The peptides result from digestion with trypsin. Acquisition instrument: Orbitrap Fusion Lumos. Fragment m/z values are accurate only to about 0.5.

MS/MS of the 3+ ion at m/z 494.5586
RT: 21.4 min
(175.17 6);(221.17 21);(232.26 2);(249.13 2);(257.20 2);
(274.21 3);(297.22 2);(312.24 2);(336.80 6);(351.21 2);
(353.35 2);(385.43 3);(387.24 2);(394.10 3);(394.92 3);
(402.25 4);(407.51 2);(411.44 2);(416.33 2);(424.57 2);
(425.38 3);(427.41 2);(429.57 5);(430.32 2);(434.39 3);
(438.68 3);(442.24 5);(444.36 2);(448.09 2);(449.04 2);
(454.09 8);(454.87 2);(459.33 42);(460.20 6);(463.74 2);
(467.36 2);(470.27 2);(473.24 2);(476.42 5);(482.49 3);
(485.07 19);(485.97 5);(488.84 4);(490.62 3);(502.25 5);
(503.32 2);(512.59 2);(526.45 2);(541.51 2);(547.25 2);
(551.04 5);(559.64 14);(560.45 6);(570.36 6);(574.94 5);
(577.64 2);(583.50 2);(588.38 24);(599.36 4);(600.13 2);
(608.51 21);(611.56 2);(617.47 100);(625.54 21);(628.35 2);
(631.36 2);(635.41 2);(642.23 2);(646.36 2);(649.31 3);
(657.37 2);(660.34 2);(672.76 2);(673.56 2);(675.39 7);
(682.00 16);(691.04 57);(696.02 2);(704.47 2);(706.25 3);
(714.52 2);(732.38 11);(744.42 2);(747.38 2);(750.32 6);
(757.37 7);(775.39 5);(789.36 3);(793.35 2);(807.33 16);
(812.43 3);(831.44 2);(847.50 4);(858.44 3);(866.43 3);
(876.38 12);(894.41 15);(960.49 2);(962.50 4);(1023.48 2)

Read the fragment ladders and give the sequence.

Precursor m/z = 494.5586, charge = 3+, neutral mass = 1480.654 Da.

The y-ion series, read from the C-terminus, with a start of 19.018 (water plus a proton):
y1 175.17: +156.15 = R
y2 274.21: +99.04 = V
y3 402.25: +128.04 = K/Q
y4 459.33: +57.08 = G
y5 588.38: +129.05 = E
y6 675.39: +87.01 = S
y7 732.38: +56.99 = G
y8 847.50: +115.12 = D
y9 962.50: +115.00 = D
From the last y ion to the whole peptide (MH+): 519.16 = a gap, left open

b ladder, starting at 1.007 for a proton, read from the N-terminus:
b2 249.13: +248.12 = possibly F + T, or M(+15.99) + T
b? 750.32: +501.19 = a gap, left open
b? 807.33: +57.01 = G
b? 894.41: +87.08 = S
b? 1023.48: +129.07 = E

The complement of y 962.50 lies 271.04 from b 249.13: possibly D + R

From these steps alone: (248.12 Da)(271.04 Da)DDGSEG(K/Q)VR.

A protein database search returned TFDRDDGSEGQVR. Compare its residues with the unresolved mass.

248.12 = TF (calculated 248.116)
271.04 = DR (calculated 271.128)
Calculated mass 1480.654 Da; observed 1480.654 Da.

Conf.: very strong
Annotated peaks: 175.17 is y1 | 221.17 is a2 | 249.13 is b2 | 274.21 is y2 | 402.25 is y3 | 442.24 is y4-NH3 | 459.33 is y4 | 460.20 is y4 13C | 502.25 is b4-H2O | 503.32 is b4-H2O 13C | 559.64 is y10^2 | 570.36 is y5-H2O | 588.38 is y5 | 608.51 is y11-H2O^2 | 617.47 is y11^2 | 675.39 is y6 | 682.00 is y12-H2O^2 | 691.04 is y12^2 | 732.38 is y7 | 750.32 is b6 | 789.36 is b7-H2O | 807.33 is b7 | 847.50 is y8 | 876.38 is b8-H2O | 894.41 is b8 | 962.50 is y9 | 1023.48 is b9